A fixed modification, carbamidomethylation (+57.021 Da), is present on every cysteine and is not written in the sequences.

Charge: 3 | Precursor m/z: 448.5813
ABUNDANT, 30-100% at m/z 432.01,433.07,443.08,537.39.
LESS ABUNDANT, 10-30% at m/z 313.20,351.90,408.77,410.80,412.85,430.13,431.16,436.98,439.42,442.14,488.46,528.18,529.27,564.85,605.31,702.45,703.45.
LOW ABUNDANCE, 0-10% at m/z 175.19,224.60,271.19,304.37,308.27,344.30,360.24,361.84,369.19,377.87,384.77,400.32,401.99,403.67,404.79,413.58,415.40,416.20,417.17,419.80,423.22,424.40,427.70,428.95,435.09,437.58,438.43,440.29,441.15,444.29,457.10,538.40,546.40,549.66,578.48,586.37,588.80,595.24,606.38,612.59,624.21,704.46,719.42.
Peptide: NRGEAPPPRPPR [0.99]
Modifications: none | Theoretical neutral mass: 1342.7218 Da | Error: +0.2 ppm | Cleavages seen: 6 of 11 | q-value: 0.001 | Observed mass: 1342.722 Da | Order taken from the database: N1-R2, G3-E4, P7-R9
Peak annotations: y10++ at 537.39, b5 at 528.18, y5-NH3 at 605.31, b6++ at 313.20, b9++ at 488.46, y7++ at 408.77, y3 at 369.19, y6++ at 360.24, b4 at 457.10, y6 at 719.42, y5-NH3 isotope at 606.38, b2 at 271.19, y1 at 175.19

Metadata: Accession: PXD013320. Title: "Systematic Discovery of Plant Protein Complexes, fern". Sample organism: Ceratopteris richardii. Sample conditions: run type: fraction series; material: frond extract; extract: native extract, size exclusion chromatography. The protein sample was treated with trypsin for digestion. Measurements were performed with Orbitrap Fusion as the instrument. The fragment scans are low resolution (about ±0.5 m/z).